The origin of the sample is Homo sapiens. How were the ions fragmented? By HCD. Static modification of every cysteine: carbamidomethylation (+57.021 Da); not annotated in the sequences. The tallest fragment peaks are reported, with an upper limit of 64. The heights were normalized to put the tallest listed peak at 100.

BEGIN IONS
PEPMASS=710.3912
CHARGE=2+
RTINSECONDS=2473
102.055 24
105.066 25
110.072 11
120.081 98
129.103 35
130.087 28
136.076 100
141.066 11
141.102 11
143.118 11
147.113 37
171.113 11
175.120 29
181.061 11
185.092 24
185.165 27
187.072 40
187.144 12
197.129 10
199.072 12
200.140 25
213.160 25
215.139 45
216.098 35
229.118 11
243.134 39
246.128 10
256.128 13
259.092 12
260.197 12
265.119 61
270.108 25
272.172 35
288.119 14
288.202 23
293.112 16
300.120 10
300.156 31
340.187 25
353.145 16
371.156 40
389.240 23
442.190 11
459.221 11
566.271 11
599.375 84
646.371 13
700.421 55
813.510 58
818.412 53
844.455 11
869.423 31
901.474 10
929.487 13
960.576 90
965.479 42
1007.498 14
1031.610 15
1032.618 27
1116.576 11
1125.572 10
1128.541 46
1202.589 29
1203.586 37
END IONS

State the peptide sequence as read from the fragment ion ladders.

With m/z 710.3912 and charge 2+, the precursor has a neutral mass of 1418.768 Da.

y series, reading in from the C-terminus, initial value water plus a proton (19.018):
y1 147.113: +128.095 = K
y2 260.197: +113.084 = L/I
y3 389.240: +129.043 = E
y5 599.375: +210.135 = possibly L/I + P (order not shown)
y6 700.421: +101.046 = T
y7 813.510: +113.089 = L/I
y8 960.576: +147.066 = F
y9 1031.610: +71.034 = A
Remainder from the last y ion to MH+: 388.17 = residues left unassigned

b series read N-terminus first; origin at a proton (1.007):
b 187.072: +186.065 = possibly W, or A + D, or E + G (order not shown)
b 288.119: +101.047 = T

Between the cleavages of b 288.119 and y 1031.610, by the precursor mass: 101.05 = T

The steps fix {186.065}TTAFLT{210.135}ELK, where a mass stands for residues that they leave open. Read L as L or I.

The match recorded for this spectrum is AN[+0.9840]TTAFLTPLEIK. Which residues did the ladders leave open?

186.065 = AN[+0.9840] (calculated 186.064)
210.135 = PL (calculated 210.137)
Whole peptide: calculated 1418.766 Da, measured 1418.768.

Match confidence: firm
What each peak is: F immonium (120.081), y8 (960.576), y5 (599.375), y7 (813.510), y6 (700.421), b2 (187.072), b4-H2O (371.156), y1 (147.113), y1-H2O (129.103), y1-NH3 (130.087), internal-PLE (340.187), b3-H2O (270.108), E immonium (102.055), y3 (389.240), y9 (1031.610), b3 (288.119), y2 (260.197), b5-H2O (442.190)